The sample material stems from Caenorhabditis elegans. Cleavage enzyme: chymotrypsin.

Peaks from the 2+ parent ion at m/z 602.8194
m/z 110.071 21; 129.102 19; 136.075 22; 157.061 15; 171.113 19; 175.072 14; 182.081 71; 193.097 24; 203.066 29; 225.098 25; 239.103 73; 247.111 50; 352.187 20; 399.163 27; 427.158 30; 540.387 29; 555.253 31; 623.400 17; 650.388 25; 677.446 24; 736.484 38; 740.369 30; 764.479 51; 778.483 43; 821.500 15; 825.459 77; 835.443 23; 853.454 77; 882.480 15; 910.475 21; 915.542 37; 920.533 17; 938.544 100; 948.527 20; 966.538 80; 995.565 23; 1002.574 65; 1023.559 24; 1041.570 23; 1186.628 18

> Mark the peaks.
ion	m/z
imm H	110.071
imm Y	136.075
internal-GI	171.113
a2	175.072
y1	182.081
b2	203.066
internal-SH	225.098
y2	239.103
y3	352.187
a4	399.163
b4	427.158
b5	555.253
y6	650.388
b7	740.369
y7	778.483
a8	825.459
b8-H2O	835.443
b8	853.454
y8	915.542
a9	938.544
b9-H2O	948.527
b9	966.538
a10	995.565
y9	1002.574
b10	1023.559

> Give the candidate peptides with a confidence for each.
SDSHKKGILGY (very strong, 99%)

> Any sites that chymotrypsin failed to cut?
The count is 1, after L9.

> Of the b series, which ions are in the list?
b2, b4, b5, b7, b8, b9 and b10.

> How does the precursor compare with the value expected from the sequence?
The error is -0.4 ppm relative to the theoretical m/z of 602.8197.

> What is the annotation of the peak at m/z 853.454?
The ion b8 gives the peak at m/z 853.454; it corresponds to the first 8 residues (SDSHKKGI), charge 1+.